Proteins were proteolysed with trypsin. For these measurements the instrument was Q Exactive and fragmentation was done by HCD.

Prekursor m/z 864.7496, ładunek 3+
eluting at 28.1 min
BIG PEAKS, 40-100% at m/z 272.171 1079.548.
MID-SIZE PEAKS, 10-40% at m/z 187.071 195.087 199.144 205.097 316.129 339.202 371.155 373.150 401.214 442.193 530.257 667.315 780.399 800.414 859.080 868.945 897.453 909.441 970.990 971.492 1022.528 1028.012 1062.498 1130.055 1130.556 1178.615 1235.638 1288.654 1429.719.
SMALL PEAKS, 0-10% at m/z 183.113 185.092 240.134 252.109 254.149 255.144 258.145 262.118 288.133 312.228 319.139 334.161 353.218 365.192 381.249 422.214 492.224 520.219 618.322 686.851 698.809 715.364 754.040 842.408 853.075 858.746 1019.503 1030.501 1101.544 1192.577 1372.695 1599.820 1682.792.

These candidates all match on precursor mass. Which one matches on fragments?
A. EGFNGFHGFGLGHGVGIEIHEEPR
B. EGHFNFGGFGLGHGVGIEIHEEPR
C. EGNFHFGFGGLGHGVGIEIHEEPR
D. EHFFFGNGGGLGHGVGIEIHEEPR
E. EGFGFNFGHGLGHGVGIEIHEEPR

Selected: E, EGFGFNFGHGLGHGVGIEIHEEPR. For the b and y ions, the match counts are 22 for A, 20 for B, 20 for C, 19 for D and 26 for E.

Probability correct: 0.99
Fragment annotation: b2 = 187.071, int. GH = 195.087, int. GF = 205.097, int. GHG = 252.109, y2-NH3 = 255.144, int. FN = 262.118, y2 = 272.171, b3-H2O = 316.129, int. GFN = 319.139, y5 2+ = 334.161, int. GHGL = 365.192, b4-H2O = 373.150, y3 = 401.214, b5-H2O = 520.219, y4 = 530.257, y11 2+ = 618.322, y5 = 667.315, y12 2+ = 686.851, b14-H2O 2+ = 698.809, y13 2+ = 715.364, y6 = 780.399, y15 2+ = 800.414, b17 2+ = 842.408, precursor-H2O 3+ = 858.746, precursor-NH3 3+ = 859.080, y16 2+ = 868.945, y17 2+ = 897.453, y7 = 909.441, y18 2+ = 970.990, y18 2+ M+1 = 971.492, y19-NH3 2+ = 1019.503, y8 = 1022.528, y19 2+ = 1028.012, y9 = 1079.548, y20 2+ = 1101.544, y21 2+ = 1130.055, y21 2+ M+1 = 1130.556, y10 = 1178.615, y11 = 1235.638, y12 = 1372.695, y13 = 1429.719, y15 = 1599.820